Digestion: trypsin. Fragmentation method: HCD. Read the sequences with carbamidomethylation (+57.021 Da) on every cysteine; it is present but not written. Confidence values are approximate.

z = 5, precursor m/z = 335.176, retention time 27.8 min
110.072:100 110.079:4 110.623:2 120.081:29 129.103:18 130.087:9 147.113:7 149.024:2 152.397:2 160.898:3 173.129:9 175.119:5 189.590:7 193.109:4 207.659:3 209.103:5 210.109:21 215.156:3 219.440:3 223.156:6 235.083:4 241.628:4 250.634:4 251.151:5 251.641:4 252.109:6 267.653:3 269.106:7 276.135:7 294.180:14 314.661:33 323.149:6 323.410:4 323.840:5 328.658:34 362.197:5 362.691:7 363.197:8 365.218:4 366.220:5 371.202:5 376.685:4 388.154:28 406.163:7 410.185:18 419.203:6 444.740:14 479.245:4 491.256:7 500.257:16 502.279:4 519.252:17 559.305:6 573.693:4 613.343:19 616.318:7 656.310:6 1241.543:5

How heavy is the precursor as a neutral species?
By the relation M = (m/z − 1.00728) × 5, M is 1670.844 Da.

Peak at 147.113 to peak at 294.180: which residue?
Gap 147.067: phenylalanine (F), residue mass 147.068.

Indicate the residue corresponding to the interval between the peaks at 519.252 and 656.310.
The step is 137.058; histidine (H) has residue mass 137.059 and matches it.

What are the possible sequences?
HMHIHISTVNHAFK
Reliability: firm
Alternatives: nothing close

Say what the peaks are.
immonium H 110.072
immonium F 120.081
y1-H2O 129.103
y1-NH3 130.087
y1 147.113
int(HA) 209.103
b5 3+ 219.440
int(HI-CO) 223.156
int(HI) 251.151
y4 2+ 251.641
int(NH) 252.109
b2 269.106
y2 294.180
int(NHA) 323.149
b5 2+ 328.658
y3 365.218
b3-H2O 388.154
b3 406.163
b8 2+ 479.245
a4 491.256
y9-NH3 2+ 500.257
y4 502.279
b4 519.252
y5 616.318
b5 656.310